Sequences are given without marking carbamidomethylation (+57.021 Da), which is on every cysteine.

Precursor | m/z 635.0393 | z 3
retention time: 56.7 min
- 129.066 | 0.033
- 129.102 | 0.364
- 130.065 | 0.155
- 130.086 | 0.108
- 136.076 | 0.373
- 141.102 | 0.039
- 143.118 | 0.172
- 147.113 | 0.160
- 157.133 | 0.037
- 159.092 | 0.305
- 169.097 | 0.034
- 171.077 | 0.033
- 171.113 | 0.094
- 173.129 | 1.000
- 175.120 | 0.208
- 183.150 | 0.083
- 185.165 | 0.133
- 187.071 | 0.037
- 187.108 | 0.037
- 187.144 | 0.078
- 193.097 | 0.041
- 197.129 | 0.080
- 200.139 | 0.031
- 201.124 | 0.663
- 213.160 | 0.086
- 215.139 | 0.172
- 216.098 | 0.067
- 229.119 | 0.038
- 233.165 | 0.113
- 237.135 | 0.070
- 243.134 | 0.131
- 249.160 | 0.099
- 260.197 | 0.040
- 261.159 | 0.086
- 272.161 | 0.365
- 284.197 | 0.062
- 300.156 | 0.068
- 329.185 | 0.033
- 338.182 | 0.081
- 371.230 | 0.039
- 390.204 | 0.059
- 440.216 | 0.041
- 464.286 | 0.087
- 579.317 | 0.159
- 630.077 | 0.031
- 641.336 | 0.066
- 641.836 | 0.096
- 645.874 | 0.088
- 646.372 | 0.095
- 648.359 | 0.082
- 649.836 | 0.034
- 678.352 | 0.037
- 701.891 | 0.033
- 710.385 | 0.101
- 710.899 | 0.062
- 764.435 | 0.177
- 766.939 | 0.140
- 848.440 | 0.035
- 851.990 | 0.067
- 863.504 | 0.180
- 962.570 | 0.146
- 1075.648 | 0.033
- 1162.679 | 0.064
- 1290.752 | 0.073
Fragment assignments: 147.113 = y1 +K | 260.197 = y2 +I | 464.286 = y4 +GF | 579.317 = y5 +D | 764.435 = y7 +GK | 863.504 = y8 +V | 962.570 = y9 +V | 1075.648 = y10 +L | 1162.679 = y11 +S | 1290.752 = y13 +GA | 645.874 = y13(2+) | 710.385 = y14(2+) +E | 766.939 = y15(2+) +L | 851.990 = y17(2+) +AV | 201.124 = b2 +SL | 272.161 = b3 +A | 371.230 = b4 +V | 129.102 = y1-H2O | 130.086 = y1-NH3 | 701.891 = y14-NH3(2+) | 173.129 = a2 | 129.066 = internal GA | 143.118 = internal AV-CO | 171.113 = internal AV | 185.165 = internal VL-CO | 187.071 = internal EG | 213.160 = internal VL | 215.139 = internal LE-CO | 216.098 = internal GAS | 233.165 = internal FI-CO | 243.134 = internal LE | 261.159 = internal FI | 284.197 = internal LAV | 300.156 = internal LEG | 329.185 = internal GASL | 646.372 = y13(2+)+i
Likeliest peptide: SLAVLEGASLVVGKDGFIK (99%)
Modifications: none
Chemical formula: C87H147N21O26
Mass error: +7.1 ppm
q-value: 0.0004
Protein match: Probable imidazolonepropionase (AMDHD1, Q96NU7)
Protein positions: 33-51
Order taken from the database: S1-L2, G7-A8, G13-K14, G16-F17

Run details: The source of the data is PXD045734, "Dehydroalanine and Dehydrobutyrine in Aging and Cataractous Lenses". Source organism: Homo sapiens. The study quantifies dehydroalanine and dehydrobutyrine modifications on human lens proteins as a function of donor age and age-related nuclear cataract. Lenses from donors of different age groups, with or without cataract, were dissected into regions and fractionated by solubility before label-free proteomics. Recorded for this sample: material: lens fiber cells; extract: urea-insoluble fraction; lens region: inner nucleus. Cleaved with trypsin. The instrument was Q Exactive, and the fragmentation method was HCD.